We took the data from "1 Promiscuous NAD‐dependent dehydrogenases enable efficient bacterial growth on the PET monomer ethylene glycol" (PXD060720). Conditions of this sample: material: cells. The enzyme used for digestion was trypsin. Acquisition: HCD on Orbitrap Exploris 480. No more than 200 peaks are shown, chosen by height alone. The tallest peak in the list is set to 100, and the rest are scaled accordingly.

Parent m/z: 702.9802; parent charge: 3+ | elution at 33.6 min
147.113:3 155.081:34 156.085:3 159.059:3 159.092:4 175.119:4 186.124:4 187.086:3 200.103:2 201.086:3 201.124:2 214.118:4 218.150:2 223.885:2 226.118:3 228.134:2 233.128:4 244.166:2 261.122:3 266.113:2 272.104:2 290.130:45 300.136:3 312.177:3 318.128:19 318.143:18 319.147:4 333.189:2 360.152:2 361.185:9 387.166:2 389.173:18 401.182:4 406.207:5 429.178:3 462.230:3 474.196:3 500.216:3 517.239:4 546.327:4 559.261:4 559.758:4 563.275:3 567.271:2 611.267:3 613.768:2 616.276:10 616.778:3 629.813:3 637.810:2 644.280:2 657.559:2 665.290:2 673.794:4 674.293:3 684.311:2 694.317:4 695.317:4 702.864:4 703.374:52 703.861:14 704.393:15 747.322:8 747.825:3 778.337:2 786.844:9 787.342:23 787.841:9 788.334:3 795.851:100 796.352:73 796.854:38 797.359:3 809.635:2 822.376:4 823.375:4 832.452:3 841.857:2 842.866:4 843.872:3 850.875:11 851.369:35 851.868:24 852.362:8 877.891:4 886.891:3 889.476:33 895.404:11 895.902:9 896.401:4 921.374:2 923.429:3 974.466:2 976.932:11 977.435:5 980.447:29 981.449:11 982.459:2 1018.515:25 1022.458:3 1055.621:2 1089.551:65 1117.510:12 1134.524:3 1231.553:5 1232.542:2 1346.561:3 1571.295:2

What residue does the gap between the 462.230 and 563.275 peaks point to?
The distance between the peaks is 101.045, which fits the residue mass of threonine (T), 101.048.

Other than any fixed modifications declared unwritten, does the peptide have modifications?
The answer is no.

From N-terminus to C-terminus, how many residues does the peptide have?
Number of residues: 19.

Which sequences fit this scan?
GPYAQPFDNHGTQMTEGTR (99%)

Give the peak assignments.
- 155.081: b2+
- 156.085: b2+ isotope
- 175.119: y1+
- 200.103: int(AQ)
- 226.118: int(QP)
- 233.128: int(PY-CO)
- 261.122: int(PY)
- 300.136: b3-H2O+
- 318.143: b3+
- 319.147: b3+ isotope
- 333.189: y3+
- 462.230: y4+
- 474.196: int(PFDN)
- 500.216: b5-NH3+
- 517.239: b5+
- 559.261: y10++
- 559.758: y10++ isotope
- 563.275: y5+
- 616.276: y11++
- 616.778: y11++ isotope
- 673.794: y12++
- 674.293: y12++ isotope
- 694.317: y6+
- 695.317: y6+ isotope
- 747.322: y13++
- 747.825: y13++ isotope
- 786.844: y14-H2O++
- 787.342: y14-NH3++
- 787.841: y14-NH3++ isotope
- 795.851: y14++
- 796.352: y14++ isotope
- 796.854: y14++ 2nd isotope
- 797.359: y14++ 3rd isotope
- 822.376: y7+
- 823.375: y7+ isotope
- 850.875: y15-H2O++
- 851.369: y15-NH3++
- 851.868: y15-NH3++ isotope
- 852.362: y15-NH3++ 2nd isotope
- 886.891: y16-NH3++
- 895.404: y16++
- 895.902: y16++ isotope
- 896.401: y16++ 2nd isotope
- 923.429: y8+
- 976.932: y17++
- 977.435: y17++ isotope
- 980.447: y9+
- 981.449: y9+ isotope
- 982.459: y9+ 2nd isotope
- 1117.510: y10+
- 1231.553: y11+
- 1346.561: y12+
Another precursor seems to contribute: MWAEGQSASQIAK (2+, m/z 703.84): y1+ 147.113, y2+ 218.150, b2+ 318.128, y5+ 546.327, y7+ 704.393, y8+ 832.452, y9+ 889.476, y10+ 1018.515, y11+ 1089.551